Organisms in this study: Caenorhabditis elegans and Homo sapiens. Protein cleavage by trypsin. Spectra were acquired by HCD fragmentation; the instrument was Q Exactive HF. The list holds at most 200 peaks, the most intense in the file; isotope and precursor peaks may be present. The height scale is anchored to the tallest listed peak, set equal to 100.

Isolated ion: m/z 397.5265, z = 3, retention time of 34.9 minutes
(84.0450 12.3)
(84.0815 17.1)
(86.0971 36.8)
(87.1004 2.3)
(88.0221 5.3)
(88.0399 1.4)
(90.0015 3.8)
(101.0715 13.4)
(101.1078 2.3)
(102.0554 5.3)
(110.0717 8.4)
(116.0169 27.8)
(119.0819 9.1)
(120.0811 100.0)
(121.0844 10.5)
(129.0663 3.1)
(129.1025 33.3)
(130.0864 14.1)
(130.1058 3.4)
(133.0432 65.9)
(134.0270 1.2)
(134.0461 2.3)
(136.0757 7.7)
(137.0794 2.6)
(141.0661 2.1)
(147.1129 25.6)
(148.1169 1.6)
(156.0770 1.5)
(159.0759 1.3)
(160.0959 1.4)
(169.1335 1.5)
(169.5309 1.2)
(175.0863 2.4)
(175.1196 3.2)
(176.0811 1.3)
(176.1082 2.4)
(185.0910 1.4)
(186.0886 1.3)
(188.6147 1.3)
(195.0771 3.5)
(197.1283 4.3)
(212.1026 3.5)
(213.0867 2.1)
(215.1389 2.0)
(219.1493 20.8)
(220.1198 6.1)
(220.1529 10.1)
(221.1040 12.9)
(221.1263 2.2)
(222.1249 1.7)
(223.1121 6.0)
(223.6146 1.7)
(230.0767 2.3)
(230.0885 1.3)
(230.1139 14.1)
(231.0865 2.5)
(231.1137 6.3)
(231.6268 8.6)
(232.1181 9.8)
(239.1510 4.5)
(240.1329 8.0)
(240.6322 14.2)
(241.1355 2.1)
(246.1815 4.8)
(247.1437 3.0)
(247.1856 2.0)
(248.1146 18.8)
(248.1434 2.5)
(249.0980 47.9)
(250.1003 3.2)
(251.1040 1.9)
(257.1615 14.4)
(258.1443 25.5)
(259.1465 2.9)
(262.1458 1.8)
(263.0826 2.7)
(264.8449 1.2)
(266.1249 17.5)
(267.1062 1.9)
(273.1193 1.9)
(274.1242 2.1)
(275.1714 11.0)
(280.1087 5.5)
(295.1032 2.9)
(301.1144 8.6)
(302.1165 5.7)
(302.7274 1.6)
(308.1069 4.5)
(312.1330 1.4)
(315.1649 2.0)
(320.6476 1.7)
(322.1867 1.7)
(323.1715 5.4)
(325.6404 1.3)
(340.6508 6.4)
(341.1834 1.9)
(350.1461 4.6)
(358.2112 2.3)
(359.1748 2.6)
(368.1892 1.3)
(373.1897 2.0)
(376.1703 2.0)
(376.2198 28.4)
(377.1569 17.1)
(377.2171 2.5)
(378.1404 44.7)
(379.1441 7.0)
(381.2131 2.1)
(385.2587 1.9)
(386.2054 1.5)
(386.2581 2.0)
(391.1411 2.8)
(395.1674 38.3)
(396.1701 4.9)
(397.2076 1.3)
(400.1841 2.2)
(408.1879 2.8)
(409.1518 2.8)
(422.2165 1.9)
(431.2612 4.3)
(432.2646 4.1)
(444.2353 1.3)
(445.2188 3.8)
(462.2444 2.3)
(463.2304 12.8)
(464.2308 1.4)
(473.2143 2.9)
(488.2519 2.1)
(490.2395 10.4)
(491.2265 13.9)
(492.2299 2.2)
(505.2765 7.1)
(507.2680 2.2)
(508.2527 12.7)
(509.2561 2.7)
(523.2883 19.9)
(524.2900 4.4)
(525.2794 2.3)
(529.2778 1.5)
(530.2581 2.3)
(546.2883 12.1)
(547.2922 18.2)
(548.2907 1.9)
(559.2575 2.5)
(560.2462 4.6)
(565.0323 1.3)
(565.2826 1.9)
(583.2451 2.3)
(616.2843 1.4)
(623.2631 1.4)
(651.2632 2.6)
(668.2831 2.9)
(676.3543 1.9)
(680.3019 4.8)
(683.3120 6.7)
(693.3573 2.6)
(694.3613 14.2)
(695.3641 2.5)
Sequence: QHEIC(cam)FTQK [very high, 99%]
Mods: carbamidomethylation on C5
Calculated monoisotopic mass: 1189.5550 Da
Error: +2.2 ppm
Matched intensity: 65%
From protein: Vitellogenin-6 (vit-6, P18948)
Species: Caenorhabditis elegans
Precursor neutral mass: 1189.558 Da
Peak labels: 84.0450 -> immonium E-H2O | 84.0815 -> immonium K-NH3 | 86.0971 -> immonium L/I | 87.1004 -> immonium L/I iso1 | 101.0715 -> a1 | 101.1078 -> immonium K | 102.0554 -> immonium E | 110.0717 -> immonium H | 120.0811 -> immonium F | 121.0844 -> immonium F iso1 | 129.1025 -> y1-H2O | 130.0864 -> y1-NH3 | 130.1058 -> y1-H2O iso1 | 133.0432 -> immonium C(cam) | 134.0461 -> immonium C(cam) iso1 | 147.1129 -> y1 | 148.1169 -> y1 iso1 | 188.6147 -> y3++ | 212.1026 -> int(TQ-H2O) | 230.1139 -> int(TQ) | 248.1146 -> b2-H2O | 249.0980 -> b2-NH3 | 250.1003 -> b2-NH3 iso1 | 257.1615 -> y2-H2O | 258.1443 -> y2-NH3 | 259.1465 -> y2-NH3 iso1 | 262.1458 -> y4++ | 266.1249 -> b2 | 274.1242 -> int(IC(cam)) | 275.1714 -> y2 | 308.1069 -> int(C(cam)F) | 325.6404 -> b5-H2O++ | 358.2112 -> y3-H2O | 376.2198 -> y3 | 377.1569 -> b3-H2O | 378.1404 -> b3-NH3 | 379.1441 -> b3-NH3 iso1 | 391.1411 -> int(C(cam)FT-H2O) | 395.1674 -> b3 | 396.1701 -> b3 iso1 | 409.1518 -> int(C(cam)FT) | 463.2304 -> y7++ | 490.2395 -> b4-H2O | 491.2265 -> b4-NH3 | 492.2299 -> b4-NH3 iso1 | 505.2765 -> y4-H2O | 508.2527 -> b4 | 509.2561 -> b4 iso1 | 523.2883 -> y4 | 524.2900 -> y4 iso1 | 668.2831 -> b5 | 683.3120 -> y5